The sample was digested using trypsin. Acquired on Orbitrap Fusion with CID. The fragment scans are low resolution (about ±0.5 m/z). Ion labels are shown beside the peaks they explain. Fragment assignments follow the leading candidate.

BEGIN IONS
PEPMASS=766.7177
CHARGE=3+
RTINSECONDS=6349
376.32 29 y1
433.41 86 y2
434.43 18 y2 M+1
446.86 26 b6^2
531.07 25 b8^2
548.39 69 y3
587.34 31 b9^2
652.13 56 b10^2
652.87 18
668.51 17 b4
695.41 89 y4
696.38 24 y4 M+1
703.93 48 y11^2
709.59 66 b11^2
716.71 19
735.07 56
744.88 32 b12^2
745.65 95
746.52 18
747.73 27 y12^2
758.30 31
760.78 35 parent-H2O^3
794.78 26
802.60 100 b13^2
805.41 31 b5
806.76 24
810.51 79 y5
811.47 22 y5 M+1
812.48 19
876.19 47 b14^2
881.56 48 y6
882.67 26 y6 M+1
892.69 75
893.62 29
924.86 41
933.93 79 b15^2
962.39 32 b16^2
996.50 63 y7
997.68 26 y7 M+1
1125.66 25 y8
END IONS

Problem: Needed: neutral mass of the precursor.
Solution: That works out to 2297.131 Da: (m/z − 1.00728) × 3.

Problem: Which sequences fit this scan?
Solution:
1. (tmt)-FGSFHSPALEDADFDGK(tmt)	near certain

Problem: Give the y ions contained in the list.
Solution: y1, y2, y3, y4, y5, y6, y7, y8, y11 and y12.

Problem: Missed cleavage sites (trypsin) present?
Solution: No, none.